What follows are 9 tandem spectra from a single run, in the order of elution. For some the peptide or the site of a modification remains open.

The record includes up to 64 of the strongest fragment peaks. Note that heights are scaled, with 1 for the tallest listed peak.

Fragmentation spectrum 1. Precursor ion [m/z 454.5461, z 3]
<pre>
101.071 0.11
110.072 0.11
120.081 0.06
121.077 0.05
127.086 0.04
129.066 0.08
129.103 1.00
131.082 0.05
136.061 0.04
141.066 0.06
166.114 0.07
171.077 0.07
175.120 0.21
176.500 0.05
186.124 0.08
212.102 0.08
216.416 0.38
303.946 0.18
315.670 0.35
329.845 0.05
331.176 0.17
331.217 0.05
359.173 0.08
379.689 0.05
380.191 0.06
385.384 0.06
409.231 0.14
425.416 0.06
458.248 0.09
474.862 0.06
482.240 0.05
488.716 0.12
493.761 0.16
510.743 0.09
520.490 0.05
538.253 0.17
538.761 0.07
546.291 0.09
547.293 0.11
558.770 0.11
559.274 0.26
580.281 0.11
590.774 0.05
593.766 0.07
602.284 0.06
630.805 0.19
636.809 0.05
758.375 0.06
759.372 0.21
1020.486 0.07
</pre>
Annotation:
- 175.120: y1
- 331.217: y2
- 166.114: y2 2+
- 315.670: y5 2+
- 488.716: y8 2+
- 538.253: y9 2+
- 359.173: y9 3+
- 602.284: y10 2+
- 593.766: y10-NH3 2+
- 141.066: b2-H2O
- 131.082: a2
- 101.071: imm Q
Candidate: GTQVC[+57.0215]ADPSDRR
Confidence: 99%
Lower-ranked matches: none close
Formula: C52H88N20O21S

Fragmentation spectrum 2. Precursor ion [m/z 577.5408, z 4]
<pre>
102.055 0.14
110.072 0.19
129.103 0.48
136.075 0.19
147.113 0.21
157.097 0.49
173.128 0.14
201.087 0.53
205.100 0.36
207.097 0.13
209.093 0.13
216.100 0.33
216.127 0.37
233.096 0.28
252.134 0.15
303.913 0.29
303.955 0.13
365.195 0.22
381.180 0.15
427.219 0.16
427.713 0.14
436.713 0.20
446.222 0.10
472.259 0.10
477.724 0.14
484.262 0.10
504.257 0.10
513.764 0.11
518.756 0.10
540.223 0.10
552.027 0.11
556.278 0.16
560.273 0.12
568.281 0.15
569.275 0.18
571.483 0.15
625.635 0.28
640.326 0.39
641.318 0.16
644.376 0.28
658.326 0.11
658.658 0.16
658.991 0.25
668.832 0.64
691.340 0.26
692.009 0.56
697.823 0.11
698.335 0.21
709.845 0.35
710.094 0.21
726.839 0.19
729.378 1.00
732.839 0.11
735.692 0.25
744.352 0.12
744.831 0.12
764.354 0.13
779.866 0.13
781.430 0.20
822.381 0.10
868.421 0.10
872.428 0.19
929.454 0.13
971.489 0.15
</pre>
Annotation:
- 644.376: y6
- 781.430: y7
- 556.278: y11 2+
- 640.326: y13 2+
- 427.219: y13 3+
- 668.832: y14 2+
- 446.222: y14 3+
- 744.352: b6
- 872.428: b8
- 436.713: b8 2+
- 971.489: b9
- 504.257: y10-NH3 2+
- 709.845: y15-NH3 2+
- 427.713: b8-H2O 2+
- 102.055: imm E
- 110.072: imm H
Candidate: KRDSEQGAVGPASDGAHPVTTAR
Confidence: 90%
Lower-ranked matches: none close
Formula: C94H155N33O35

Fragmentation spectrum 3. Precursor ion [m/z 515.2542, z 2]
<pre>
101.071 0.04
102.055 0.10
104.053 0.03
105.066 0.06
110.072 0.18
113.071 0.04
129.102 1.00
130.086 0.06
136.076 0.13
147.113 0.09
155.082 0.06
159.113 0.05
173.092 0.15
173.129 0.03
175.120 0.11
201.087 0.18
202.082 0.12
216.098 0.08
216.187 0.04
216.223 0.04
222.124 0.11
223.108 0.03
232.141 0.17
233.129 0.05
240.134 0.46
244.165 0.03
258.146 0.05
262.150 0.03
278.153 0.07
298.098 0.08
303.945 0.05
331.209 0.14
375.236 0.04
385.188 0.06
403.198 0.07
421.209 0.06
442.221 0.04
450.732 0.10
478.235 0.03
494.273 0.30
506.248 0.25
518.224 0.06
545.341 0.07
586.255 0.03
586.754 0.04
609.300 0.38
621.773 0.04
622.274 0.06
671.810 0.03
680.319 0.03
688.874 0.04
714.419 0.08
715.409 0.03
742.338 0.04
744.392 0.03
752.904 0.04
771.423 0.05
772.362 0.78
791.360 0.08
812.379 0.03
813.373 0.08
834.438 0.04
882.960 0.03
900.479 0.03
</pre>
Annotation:
- 175.120: y1
- 232.141: y2
- 331.209: y3
- 494.273: y4
- 609.300: y5
- 772.362: y6
- 450.732: y7 2+
- 258.146: b2
- 421.209: b3
- 442.221: y7-NH3 2+
- 240.134: b2-H2O
- 403.198: b3-H2O
- 518.224: b4-H2O
- 102.055: a1
- 506.248: prec-H2O 2+
- 136.076: imm Y
Candidate: EKYDYVGR
Confidence: 99%
Lower-ranked matches: none close
Formula: C46H68N12O15

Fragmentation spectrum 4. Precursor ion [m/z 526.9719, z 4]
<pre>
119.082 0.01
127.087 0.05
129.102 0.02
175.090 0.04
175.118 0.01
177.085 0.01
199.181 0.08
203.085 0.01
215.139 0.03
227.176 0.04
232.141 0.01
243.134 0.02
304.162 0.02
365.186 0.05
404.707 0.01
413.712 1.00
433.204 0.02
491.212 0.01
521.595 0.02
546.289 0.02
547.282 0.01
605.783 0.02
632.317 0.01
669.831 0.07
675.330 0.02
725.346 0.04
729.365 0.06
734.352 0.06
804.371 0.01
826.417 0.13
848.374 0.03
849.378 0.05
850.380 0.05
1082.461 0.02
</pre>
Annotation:
- 175.118: y1
- 232.141: y2
- 725.346: y6-H2O
Candidate: TC[+57.0215]SC[+57.0215]DATHTVGDGITC[+57.0215]HGR
Confidence: 60%
Lower-ranked matches: other (prob. 40%)

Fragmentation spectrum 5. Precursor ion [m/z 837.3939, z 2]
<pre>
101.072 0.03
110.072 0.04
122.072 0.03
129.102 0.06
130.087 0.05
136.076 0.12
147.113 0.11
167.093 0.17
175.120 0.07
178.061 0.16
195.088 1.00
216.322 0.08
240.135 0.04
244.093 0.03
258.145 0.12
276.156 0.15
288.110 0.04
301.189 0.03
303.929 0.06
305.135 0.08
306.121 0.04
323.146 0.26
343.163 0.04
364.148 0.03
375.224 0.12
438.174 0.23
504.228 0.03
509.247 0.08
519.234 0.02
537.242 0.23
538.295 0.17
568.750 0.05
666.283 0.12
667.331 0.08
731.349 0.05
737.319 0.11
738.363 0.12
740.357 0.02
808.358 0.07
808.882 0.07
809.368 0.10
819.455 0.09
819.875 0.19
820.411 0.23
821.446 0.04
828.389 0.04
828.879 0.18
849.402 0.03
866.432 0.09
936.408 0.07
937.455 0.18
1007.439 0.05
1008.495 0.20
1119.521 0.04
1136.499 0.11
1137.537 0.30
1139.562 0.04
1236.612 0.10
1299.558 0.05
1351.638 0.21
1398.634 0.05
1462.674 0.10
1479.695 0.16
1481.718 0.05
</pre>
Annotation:
- 147.113: y1
- 276.156: y2
- 375.224: y3
- 667.331: y5
- 738.363: y6
- 866.432: y7
- 937.455: y8
- 1008.495: y9
- 1137.537: y10
- 1236.612: y11
- 1351.638: y12
- 1479.695: y13
- 740.357: y13 2+
- 808.882: y14 2+
- 195.088: b2
- 323.146: b3
- 438.174: b4
- 537.242: b5
- 666.283: b6
- 737.319: b7
- 808.358: b8
- 936.408: b9
- 504.228: b10 2+
- 1136.499: b11
- 568.750: b11 2+
- 1299.558: b12
- 1398.634: b13
- 129.102: y1-H2O
- 130.087: y1-NH3
- 258.145: y2-H2O
- 849.402: y7-NH3
- 1119.521: y10-H2O
- 1462.674: y13-NH3
- 731.349: y13-H2O 2+
- 305.135: b3-H2O
- 306.121: b3-NH3
- 519.234: b5-H2O
- 167.093: a2
- 509.247: a5
- 828.389: prec-H2O 2+
- 828.879: prec-NH3 2+
- 244.093: int(QD)
- 343.163: int(QDV)
- 364.148: int(AEY)
- 101.072: imm Q
- 110.072: imm H
- 136.076: imm Y
Candidate: GHQDVEAAQAEYVEK
Confidence: 99%
Lower-ranked matches: none close
Formula: C71H108N20O27

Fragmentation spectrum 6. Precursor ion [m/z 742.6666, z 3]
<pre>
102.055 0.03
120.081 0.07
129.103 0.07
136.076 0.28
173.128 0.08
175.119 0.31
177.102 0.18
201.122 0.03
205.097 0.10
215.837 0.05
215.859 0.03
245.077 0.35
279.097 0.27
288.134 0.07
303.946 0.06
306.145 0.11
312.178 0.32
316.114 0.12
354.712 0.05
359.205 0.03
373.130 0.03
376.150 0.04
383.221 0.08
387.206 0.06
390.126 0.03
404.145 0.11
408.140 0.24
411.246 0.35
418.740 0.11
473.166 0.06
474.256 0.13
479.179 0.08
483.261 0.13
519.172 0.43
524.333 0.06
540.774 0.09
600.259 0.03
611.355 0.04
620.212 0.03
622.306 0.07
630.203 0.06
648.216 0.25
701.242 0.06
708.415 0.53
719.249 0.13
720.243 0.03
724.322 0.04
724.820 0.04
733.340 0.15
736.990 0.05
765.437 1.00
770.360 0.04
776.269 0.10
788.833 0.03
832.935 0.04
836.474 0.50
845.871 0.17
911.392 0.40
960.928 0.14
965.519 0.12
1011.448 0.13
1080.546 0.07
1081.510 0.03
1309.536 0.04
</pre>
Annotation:
- 175.119: y1
- 724.322: y11 2+
- 845.871: y13 2+
- 911.392: y14 2+
- 960.928: y15 2+
- 1011.448: y16 2+
- 205.097: b2
- 306.145: b3
- 288.134: b3-H2O
- 387.206: b4-H2O
- 177.102: a2
- 736.990: prec-NH3 3+
- 102.055: imm E
- 120.081: imm F
- 136.076: imm Y
- 724.820: y11 2+ 13C
Candidate: GFTVMNENERYDAVQHC[+57.0215]R
Confidence: 90%
Lower-ranked matches: none close
Formula: C92H140N30O31S2

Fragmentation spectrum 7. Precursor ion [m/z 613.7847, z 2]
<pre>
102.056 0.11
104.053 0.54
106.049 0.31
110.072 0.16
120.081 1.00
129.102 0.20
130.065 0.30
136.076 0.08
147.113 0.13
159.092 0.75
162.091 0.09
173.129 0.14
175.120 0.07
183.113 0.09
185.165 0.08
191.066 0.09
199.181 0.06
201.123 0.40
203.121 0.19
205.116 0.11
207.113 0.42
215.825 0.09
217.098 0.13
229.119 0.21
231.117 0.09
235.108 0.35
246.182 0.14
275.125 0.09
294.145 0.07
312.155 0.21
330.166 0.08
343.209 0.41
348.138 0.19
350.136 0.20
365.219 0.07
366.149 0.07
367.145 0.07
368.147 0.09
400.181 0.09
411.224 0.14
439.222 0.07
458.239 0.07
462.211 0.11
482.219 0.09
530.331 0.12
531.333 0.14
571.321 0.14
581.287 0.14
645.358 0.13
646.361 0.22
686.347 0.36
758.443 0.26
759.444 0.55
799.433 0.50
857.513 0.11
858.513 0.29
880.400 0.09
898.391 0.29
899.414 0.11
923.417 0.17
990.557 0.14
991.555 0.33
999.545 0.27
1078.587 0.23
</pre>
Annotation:
- 191.066: y2
- 275.125: b2
- 923.417: b7
- 462.211: b7 2+
- 110.072: imm H
- 120.081: imm F
- 159.092: imm W
Candidate: HHLFSWDIDG
Confidence: 90%
Lower-ranked matches: none close
Formula: C57H75N15O16
Probable second peptide in the scan: EVTVLDLDPAR (2+, m/z 614.33): y1 175.120, b2 229.119, b3 330.166, y3 343.209, y4 458.239, y5 571.321, y6 686.347, y7 799.433, y9 999.545

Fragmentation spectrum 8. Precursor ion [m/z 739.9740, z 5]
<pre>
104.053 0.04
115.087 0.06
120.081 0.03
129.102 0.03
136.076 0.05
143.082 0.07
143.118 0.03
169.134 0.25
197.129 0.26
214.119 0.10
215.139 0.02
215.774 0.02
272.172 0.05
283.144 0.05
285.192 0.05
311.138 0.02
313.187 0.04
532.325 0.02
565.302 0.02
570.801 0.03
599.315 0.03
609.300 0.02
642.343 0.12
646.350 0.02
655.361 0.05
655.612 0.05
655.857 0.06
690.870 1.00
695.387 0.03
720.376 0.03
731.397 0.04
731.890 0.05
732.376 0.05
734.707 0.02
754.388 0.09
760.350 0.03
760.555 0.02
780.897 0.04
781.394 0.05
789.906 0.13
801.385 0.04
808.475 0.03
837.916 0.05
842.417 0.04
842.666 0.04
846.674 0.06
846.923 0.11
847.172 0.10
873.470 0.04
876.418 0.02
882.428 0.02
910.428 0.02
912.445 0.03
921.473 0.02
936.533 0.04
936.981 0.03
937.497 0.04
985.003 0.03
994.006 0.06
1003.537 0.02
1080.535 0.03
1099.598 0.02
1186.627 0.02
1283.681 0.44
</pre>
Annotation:
- 565.302: y5
- 921.473: y8
- 646.350: y11 2+
- 754.388: y13 2+
- 789.906: y14 2+
- 912.445: y16 2+
- 143.082: b2
- 214.119: b3
- 313.187: b4
- 936.981: b17 2+
- 994.006: b18 2+
- 129.102: y1-H2O
- 780.897: y14-H2O 2+
- 781.394: y14-NH3 2+
- 985.003: b18-H2O 2+
- 115.087: a2
- 285.192: a4
- 104.053: imm M
- 120.081: imm F
Candidate: AAAVPVEFKEHHLSEVQNMASEEKLEQVLSSMK
Confidence: 90%
Lower-ranked matches: none close
Formula: C160H259N43O53S2
Probable second peptide in the scan: VPPSYQLYFIPR (2+, m/z 740.40): b2 197.129, y2 272.172, y4 532.325, y5 695.387, y6 808.475, y7 936.533, y8 1099.598, y9 1186.627, y10 1283.681

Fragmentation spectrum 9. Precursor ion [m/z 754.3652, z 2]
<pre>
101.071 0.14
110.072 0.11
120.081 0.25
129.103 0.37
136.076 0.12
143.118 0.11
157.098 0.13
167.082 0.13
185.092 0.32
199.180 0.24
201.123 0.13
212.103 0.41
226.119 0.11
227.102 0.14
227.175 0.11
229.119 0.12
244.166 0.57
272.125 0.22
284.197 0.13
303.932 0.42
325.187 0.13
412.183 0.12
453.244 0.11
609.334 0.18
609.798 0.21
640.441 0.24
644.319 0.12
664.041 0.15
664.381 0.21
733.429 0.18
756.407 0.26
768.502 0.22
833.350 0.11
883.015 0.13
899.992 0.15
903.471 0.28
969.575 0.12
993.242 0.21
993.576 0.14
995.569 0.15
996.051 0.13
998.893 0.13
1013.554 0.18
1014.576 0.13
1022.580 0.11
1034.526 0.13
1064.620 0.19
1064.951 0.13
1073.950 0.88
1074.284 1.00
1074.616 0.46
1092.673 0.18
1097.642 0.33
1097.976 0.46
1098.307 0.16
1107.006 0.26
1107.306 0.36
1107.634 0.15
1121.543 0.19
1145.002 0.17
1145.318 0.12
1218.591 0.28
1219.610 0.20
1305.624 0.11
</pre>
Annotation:
- 609.334: y5
- 756.407: y6
- 903.471: y7
- 1034.526: y8
- 1121.543: y9
- 1218.591: y10
- 609.798: y10 2+
- 1305.624: y11
- 644.319: y11-H2O 2+
- 185.092: b2-H2O
- 272.125: b3-H2O
- 120.081: imm F
Candidate: TTSPSMFFSLFSR
Confidence: 99%
Lower-ranked matches: none close
Formula: C69H102N16O20S

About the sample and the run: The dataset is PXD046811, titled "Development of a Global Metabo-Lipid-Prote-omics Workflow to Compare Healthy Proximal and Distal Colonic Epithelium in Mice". The biological source of the sample is Mus musculus. Recorded for this sample: genotype: wild type; health: healthy. Enzymatic digestion was performed using trypsin. The measurements used Q Exactive HF-X as the mass spectrometer and HCD for fragmentation.